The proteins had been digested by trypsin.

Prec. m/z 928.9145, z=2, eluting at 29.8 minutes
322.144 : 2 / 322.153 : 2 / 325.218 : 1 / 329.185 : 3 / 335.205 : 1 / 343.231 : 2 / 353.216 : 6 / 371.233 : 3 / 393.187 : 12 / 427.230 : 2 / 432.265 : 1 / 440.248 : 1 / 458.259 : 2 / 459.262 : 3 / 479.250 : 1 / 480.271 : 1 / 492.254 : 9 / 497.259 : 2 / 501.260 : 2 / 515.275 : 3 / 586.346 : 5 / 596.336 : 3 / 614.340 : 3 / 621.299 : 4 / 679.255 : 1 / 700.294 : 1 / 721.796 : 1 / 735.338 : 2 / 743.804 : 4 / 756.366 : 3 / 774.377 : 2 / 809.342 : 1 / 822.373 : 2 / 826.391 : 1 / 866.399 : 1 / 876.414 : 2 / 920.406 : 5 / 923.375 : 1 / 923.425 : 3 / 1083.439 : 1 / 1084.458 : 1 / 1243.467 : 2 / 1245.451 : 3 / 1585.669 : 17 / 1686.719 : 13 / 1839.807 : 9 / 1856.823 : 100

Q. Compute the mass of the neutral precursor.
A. 1855.814 Da, found by subtracting 1.00728 from the m/z and multiplying the difference by 2.

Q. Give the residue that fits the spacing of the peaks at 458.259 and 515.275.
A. The peaks are 57.016 apart, matching glycine (G) with residue mass 57.021.

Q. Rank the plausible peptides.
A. GITVSGVC(+57.02)C(+57.02)TSNEVAM(+15.99)R
Estimated confidence: confident, 99%

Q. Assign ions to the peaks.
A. 322.153 y(2), 343.231 a(4), 353.216 b(4)-H2O, 371.233 b(4), 393.187 y(3), 440.248 b(5)-H2O, 458.259 b(5), 492.254 y(4), 515.275 b(6), 596.336 b(7)-H2O, 614.340 b(7), 621.299 y(5), 700.294 y(12)^2, 735.338 y(6), 743.804 y(13)^2, 756.366 b(8)-H2O, 774.377 b(8), 822.373 y(7), 920.406 p-NH3^2, 923.425 y(8), 1083.439 y(9), 1243.467 y(10), 1585.669 y(14), 1686.719 y(15), 1856.823 p

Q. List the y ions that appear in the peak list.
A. y2, y3, y4, y5, y6, y7, y8, y9, y10, y12, y13, y14 and y15.